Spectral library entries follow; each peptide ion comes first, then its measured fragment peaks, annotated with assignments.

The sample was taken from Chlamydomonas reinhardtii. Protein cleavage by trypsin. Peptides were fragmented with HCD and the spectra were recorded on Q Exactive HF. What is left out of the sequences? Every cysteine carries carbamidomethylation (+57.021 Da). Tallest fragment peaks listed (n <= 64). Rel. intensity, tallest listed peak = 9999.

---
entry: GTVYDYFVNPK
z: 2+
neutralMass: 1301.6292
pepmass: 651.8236
msms:
- [104.053, 1680]
- [113.071, 1247]
- [120.081, 1929, "immonium F"]
- [129.102, 3120, "y(1)-H2O"]
- [130.087, 2895, "y(1)-NH3"]
- [131.081, 2309, "a(2)"]
- [136.076, 8866, "immonium Y"]
- [141.066, 2866, "b(2)-H2O"]
- [147.101, 1070]
- [147.113, 3820, "y(1)"]
- [157.097, 1174]
- [157.134, 9999]
- [159.076, 3076, "b(2)"]
- [173.128, 987, "int TV-CO"]
- [175.107, 1421]
- [185.092, 2441]
- [185.128, 7114]
- [201.123, 2827, "int TV"]
- [203.102, 1473]
- [212.139, 1548]
- [215.102, 1193]
- [226.155, 1758, "y(2)-H2O"]
- [233.093, 999]
- [235.144, 3718, "int VY-CO"]
- [240.134, 9477, "b(3)-H2O"]
- [243.134, 984]
- [244.166, 8598, "y(2)"]
- [247.111, 959]
- [258.145, 1363, "b(3)"]
- [260.196, 1897]
- [263.139, 3386, "int VY"]
- [279.096, 3022, "int YD"]
- [286.176, 1272]
- [300.119, 1052]
- [310.175, 1149]
- [311.138, 1415, "int YF"]
- [313.185, 1092]
- [318.130, 1454]
- [328.187, 1526]
- [331.233, 994]
- [341.183, 2881, "y(3)-NH3"]
- [358.209, 7392, "y(3)"]
- [361.186, 1250, "int FVN"]
- [378.166, 1004, "int VYD"]
- [418.265, 2888]
- [426.165, 2556, "int DYF"]
- [442.154, 1664]
- [457.278, 2341, "y(4)"]
- [525.233, 1209, "int DYFV"]
- [531.347, 1077]
- [589.231, 1387, "int YDYF"]
- [604.343, 2202, "y(5)"]
- [659.409, 4296]
- [676.304, 950]
- [688.295, 1013]
- [730.443, 3647]
- [743.349, 2033]
- [767.408, 4040, "y(6)"]
- [801.482, 2988]
- [882.436, 4465, "y(7)"]
- [916.508, 3940]
- [1017.558, 2502]
- [1045.500, 4843, "y(8)"]
- [1118.594, 1388]
Assignment confidence: very strong